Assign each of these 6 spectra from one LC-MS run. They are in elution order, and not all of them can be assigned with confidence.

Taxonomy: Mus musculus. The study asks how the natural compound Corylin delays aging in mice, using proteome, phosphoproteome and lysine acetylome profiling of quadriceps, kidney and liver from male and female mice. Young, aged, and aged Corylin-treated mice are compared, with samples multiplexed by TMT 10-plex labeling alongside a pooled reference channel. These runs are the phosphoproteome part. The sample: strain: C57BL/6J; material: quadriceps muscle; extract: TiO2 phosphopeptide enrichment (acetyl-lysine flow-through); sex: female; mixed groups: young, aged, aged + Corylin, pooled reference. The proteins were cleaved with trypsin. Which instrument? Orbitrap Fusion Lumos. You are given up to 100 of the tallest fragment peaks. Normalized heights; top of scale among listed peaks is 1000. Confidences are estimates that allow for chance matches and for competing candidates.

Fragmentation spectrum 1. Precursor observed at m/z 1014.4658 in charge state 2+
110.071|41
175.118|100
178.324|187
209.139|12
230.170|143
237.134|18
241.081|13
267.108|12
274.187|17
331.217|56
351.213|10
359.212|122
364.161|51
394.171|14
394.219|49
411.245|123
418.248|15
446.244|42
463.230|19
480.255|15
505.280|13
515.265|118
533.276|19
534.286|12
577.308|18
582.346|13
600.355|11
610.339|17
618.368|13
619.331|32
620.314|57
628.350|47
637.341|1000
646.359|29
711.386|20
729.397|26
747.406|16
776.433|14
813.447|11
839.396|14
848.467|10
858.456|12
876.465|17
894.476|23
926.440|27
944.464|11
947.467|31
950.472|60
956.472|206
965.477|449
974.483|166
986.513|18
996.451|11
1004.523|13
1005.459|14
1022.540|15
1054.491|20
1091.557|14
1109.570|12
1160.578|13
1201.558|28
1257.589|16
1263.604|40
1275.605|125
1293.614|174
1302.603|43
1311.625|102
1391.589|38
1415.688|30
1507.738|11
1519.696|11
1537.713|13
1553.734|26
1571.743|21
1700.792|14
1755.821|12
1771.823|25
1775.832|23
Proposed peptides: {"[TMT6plex]-Q[Deamidated]S[Phospho]SLTFQSSDPEHVR": "good, 90%"}
Source protein: Cordon-bleu protein-like 1 (Cobll1, Q3UMF0)
Residues: 1213-1227
Identified fragments: 110.071 [Imm-H], 175.118 [y1], 209.139 [int(HV-28)], 230.170 [whole tag], 237.134 [int(HV)], 267.108 [int(EH)], 274.187 [y2], 331.217 [a1], 359.212 [b1], 364.161 [int(PEH)], 394.219 [y3-17], 411.245 [y3], 463.230 [int(PEHV)], 515.265 [b3-98], 619.331 [y5-18], 620.314 [y5-17], 628.350 [b4-98], 637.341 [y5], 729.397 [b5-98], 839.396 [y7], 876.465 [b6-98], 926.440 [y8], 965.477 [prec-98^2], 1004.523 [b7-98], 1005.459 [prec-18^2], 1054.491 [y9], 1091.557 [b8-98], 1201.558 [y10], 1293.614 [b10-98], 1302.603 [y11], 1391.589 [b10], 1415.688 [y12], 1519.696 [b12-98], 1571.743 [y14-98], 1755.821 [b14-98]

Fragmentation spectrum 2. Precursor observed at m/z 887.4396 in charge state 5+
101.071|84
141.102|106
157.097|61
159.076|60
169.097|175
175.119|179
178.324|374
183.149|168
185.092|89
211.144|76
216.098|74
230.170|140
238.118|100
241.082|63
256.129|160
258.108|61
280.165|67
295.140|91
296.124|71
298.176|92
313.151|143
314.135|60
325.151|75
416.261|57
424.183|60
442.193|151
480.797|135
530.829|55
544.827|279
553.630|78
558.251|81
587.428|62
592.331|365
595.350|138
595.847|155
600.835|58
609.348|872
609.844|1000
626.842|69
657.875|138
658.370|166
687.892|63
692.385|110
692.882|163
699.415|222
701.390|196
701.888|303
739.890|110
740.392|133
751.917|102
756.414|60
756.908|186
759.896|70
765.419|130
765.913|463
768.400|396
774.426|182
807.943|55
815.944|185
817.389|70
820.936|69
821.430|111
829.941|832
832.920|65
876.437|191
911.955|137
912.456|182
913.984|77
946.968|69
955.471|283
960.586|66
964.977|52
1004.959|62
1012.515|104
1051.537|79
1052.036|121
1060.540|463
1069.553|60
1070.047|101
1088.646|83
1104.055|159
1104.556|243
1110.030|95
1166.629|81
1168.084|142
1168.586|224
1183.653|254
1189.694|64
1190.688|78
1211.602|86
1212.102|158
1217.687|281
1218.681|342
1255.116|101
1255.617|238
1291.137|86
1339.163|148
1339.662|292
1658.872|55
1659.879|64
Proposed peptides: {"[TMT6plex]-K[TMT6plex]ANSTQEPSQQ[Deamidated]PASSGASPLSASEGPES[Phospho]PGSSRPSVAGLR": "fair, 70%", "[TMT6plex]-K[TMT6plex]ANSTQEPSQ[Deamidated]QPASSGASPLSASEGPES[Phospho]PGSSRPSVAGLR": "speculative, 15%"}
Source protein: PDZ and LIM domain protein 5 (Pdlim5, Q8CI51)
Residues: 305-344
Identified fragments for the leading candidate: 101.071 [Imm-Q], 141.102 [int(PA-28)], 157.097 [int(PS-28)], 159.076 [int(AS)], 169.097 [int(PA)], 175.119 [y1], 183.149 [int(PL-28)], 185.092 [int(PS)], 211.144 [int(PL)], 216.098 [int(SQ)], 230.170 [whole tag], 238.118 [int(PAS-18)], 256.129 [int(PAS)], 258.108 [int(QE)], 280.165 [int(SPL-18)], 295.140 [int(PSQ-18)], 296.124 [int(EPS-18)], 298.176 [int(SPL)], 313.151 [int(PSQ)], 314.135 [int(EPS)], 416.261 [y4], 442.193 [int(QEPS)], 480.797 [b5^2], 544.827 [b6^2], 587.428 [b1], 592.331 [y12^2], 600.835 [b7-17^2], 609.348 [b7^2], 626.842 [y13-98^2], 657.875 [b8^2], 658.370 [b8^2+i], 692.385 [b9-18^2], 692.882 [b9-17^2], 699.415 [y7], 701.390 [b9^2], 701.888 [b9^2+i], 739.890 [y15-98^2], 740.392 [y15-98^2+i], 756.414 [b10-18^2], 756.908 [b10-17^2], 765.419 [b10^2], 768.400 [y16-98^2], 817.389 [y16^2], 820.936 [b11-18^2], 821.430 [b11-17^2], 829.941 [b11^2], 832.920 [y17-98^2], 876.437 [y18-98^2], 911.955 [y19-98^2], 912.456 [y19-98^2+i], 913.984 [b13^2], 955.471 [y20-98^2], 960.586 [b5], 1060.540 [y22-98^2], 1088.646 [b6], 1104.055 [y23-98^2], 1104.556 [y23-98^2+i], 1166.629 [y12-17], 1168.084 [y25-98^2], 1168.586 [y25-98^2+i], 1183.653 [y12], 1189.694 [a7], 1190.688 [a7+i], 1211.602 [y26-98^2], 1212.102 [y26-98^2+i], 1217.687 [b7], 1218.681 [b7+i], 1255.116 [y27-98^2], 1255.617 [y27-98^2+i], 1339.163 [y29-98^2], 1339.662 [y29-98^2+i], 1658.872 [b11], 1659.879 [b11+i]

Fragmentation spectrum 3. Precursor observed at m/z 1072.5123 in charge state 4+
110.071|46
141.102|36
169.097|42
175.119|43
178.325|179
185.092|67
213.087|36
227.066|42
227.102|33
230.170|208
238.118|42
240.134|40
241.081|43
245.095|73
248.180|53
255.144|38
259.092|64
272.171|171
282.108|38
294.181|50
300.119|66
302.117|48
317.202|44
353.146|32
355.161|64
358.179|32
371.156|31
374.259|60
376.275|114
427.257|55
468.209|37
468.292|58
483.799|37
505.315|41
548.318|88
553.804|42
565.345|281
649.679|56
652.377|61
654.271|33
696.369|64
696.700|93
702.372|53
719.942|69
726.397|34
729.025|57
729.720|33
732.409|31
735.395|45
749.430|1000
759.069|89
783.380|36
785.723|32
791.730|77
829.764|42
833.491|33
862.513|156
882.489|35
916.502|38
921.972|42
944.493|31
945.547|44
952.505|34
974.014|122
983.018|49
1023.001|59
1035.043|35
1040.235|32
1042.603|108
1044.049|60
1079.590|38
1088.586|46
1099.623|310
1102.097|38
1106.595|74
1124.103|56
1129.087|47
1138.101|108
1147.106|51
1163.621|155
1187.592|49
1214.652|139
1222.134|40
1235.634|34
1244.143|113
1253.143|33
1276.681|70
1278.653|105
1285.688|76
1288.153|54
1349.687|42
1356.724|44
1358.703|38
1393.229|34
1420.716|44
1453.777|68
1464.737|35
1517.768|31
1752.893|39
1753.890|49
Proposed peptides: {"[TMT6plex]-SPLRT[Phospho]SLSS[Phospho]LRSEHSN[Deamidated]GTVAPDSPAADGPM[Oxidation]LPSPPVPR": "fair, 65%"}
Identified fragments: 110.071 [Imm-H], 175.119 [y1], 230.170 [whole tag], 240.134 [int(PAA)], 255.144 [y2-17], 272.171 [y2], 282.108 [int(PDS-18)], 294.181 [int(PPV)], 300.119 [int(PDS)], 302.117 [int(GPM[Oxidation])], 317.202 [b1], 355.161 [int(PAAD)], 358.179 [int(PM[Oxidation]L)], 371.156 [int(APDS)], 427.257 [b6-98^2], 468.209 [int(PDSPA)], 468.292 [y4], 483.799 [b7-98^2], 548.318 [y5-17], 553.804 [y10^2], 565.345 [y5], 652.377 [y6], 732.409 [y7-17], 749.430 [y7], 862.513 [y8], 921.972 [b14-98^2], 945.547 [y9-64], 1023.001 [b16-98^2], 1042.603 [y10-64], 1088.586 [y10-18], 1099.623 [y11-64], 1106.595 [y10], 1163.621 [y11], 1214.652 [y12-64], 1278.653 [y12], 1285.688 [y13-64], 1349.687 [y13], 1356.724 [y14-64], 1420.716 [y14], 1453.777 [y15-64], 1517.768 [y15], 1752.893 [y18-64], 1753.890 [y18-64+i]

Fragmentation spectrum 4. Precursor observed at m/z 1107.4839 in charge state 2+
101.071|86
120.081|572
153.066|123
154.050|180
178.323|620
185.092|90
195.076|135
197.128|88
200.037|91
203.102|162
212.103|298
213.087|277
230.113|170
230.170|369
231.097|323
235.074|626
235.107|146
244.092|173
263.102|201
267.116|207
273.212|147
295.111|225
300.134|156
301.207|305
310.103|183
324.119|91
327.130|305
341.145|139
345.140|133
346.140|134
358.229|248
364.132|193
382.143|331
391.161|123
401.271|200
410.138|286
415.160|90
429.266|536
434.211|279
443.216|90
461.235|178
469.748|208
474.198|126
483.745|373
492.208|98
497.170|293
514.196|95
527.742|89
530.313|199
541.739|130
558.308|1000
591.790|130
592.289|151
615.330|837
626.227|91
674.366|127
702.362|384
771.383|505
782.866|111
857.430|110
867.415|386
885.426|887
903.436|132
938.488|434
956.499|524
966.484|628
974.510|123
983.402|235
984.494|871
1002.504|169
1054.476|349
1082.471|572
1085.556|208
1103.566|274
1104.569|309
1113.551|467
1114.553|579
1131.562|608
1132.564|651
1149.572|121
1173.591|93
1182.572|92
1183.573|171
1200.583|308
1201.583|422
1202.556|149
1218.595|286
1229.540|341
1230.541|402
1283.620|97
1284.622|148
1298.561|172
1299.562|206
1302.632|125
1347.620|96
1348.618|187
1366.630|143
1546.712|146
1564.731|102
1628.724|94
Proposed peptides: {"[TMT6plex]-AGAEGSS[Phospho]NVFSM[Oxidation]FDQTQI": "good, 95%"}
Source protein: Myosin regulatory light chain 11 (Myl11, P97457)
Residues: 10-27
Identified fragments: 101.071 [Imm-Q], 120.081 [Imm-F], 230.170 [whole tag], 273.212 [a1], 301.207 [b1], 327.130 [int(DQT-18)], 345.140 [int(DQT)], 358.229 [b2], 364.132 [int(FSM[Oxidation]-18)], 382.143 [int(FSM[Oxidation])], 391.161 [int(FDQ)], 401.271 [a3], 410.138 [int(M[Oxidation]FD)], 429.266 [b3], 492.208 [int(FDQT)], 497.170 [int(SM[Oxidation]FD)], 530.313 [a4], 558.308 [b4], 615.330 [b5], 674.366 [a6], 702.362 [b6], 771.383 [b7-98], 885.426 [b8-98], 983.402 [b8], 984.494 [b9-98], 1054.476 [a9], 1082.471 [b9], 1131.562 [b10-98], 1132.564 [b10-98+i], 1218.595 [b11-98], 1229.540 [b10], 1230.541 [b10+i], 1298.561 [b11-18], 1299.562 [b11-18+i]

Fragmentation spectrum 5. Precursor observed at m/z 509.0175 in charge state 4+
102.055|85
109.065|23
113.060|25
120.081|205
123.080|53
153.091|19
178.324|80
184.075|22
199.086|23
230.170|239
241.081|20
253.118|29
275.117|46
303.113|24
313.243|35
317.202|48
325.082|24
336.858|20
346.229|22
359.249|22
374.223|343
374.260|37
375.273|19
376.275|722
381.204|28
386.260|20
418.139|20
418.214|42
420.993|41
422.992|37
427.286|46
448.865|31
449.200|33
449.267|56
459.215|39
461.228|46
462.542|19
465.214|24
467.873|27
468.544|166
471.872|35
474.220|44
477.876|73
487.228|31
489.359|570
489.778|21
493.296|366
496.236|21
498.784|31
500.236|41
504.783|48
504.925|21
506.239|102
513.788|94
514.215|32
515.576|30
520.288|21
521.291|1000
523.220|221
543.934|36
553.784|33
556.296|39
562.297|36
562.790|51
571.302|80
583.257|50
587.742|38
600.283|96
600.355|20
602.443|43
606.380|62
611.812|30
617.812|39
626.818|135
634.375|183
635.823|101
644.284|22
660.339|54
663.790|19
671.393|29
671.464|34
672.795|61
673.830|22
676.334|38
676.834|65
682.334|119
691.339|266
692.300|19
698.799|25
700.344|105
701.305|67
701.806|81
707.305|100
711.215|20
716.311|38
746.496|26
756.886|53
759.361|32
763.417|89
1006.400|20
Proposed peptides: no peptide assigned

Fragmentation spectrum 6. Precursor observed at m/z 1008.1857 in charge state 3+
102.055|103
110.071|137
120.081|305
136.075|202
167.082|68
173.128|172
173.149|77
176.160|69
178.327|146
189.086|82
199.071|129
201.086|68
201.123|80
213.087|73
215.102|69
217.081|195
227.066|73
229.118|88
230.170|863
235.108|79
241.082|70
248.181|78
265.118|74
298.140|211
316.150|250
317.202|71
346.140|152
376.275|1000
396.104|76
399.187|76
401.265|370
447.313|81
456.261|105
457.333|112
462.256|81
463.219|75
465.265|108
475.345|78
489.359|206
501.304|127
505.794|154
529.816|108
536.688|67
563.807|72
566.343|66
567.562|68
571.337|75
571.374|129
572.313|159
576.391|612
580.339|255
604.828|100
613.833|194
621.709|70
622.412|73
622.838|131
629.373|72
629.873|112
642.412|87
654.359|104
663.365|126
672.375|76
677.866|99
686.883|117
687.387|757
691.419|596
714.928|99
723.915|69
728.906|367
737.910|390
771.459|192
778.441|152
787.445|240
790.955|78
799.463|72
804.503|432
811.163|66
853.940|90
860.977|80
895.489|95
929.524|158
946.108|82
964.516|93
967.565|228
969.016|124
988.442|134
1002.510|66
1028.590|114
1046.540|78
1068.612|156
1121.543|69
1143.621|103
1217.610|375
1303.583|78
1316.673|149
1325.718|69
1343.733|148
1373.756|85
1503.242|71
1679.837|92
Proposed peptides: {"K[TMT6plex]VNAEGTVDTVFSEVC[Methylthio]TYLDSLK[TMT6plex]": "firm, 98%"}
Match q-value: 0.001
Source protein: Adenylate kinase isoenzyme 1 (Ak1, Q9R0Y5)
Residues: 172-194
Identified fragments: 102.055 [Imm-E], 120.081 [Imm-F], 136.075 [Imm-Y], 173.128 [int(TV-28)], 189.086 [int(DT-28)], 199.071 [int(DT-18)], 201.086 [int(AE)], 201.123 [int(TV)], 215.102 [int(VD)], 217.081 [int(DT)], 229.118 [int(EV)], 230.170 [whole tag], 235.108 [int(FS)], 265.118 [int(TY)], 298.140 [int(TVD-18)], 316.150 [int(TVD)], 376.275 [y1], 456.261 [b7-18^2], 457.333 [b2], 463.219 [int(DTVF)], 465.265 [b7^2], 489.359 [y2], 505.794 [b8-18^2], 571.374 [b3], 572.313 [b9^2], 576.391 [y3], 613.833 [b10-18^2], 622.838 [b10^2], 642.412 [b4], 663.365 [b11-18^2], 672.375 [b11^2], 691.419 [y4], 771.459 [b5], 804.503 [y5], 853.940 [b14^2], 929.524 [b7], 967.565 [y6], 1002.510 [prec-17^3], 1028.590 [b8], 1068.612 [y7], 1143.621 [b9], 1217.610 [y8], 1316.673 [y9], 1325.718 [b11-18], 1343.733 [b11]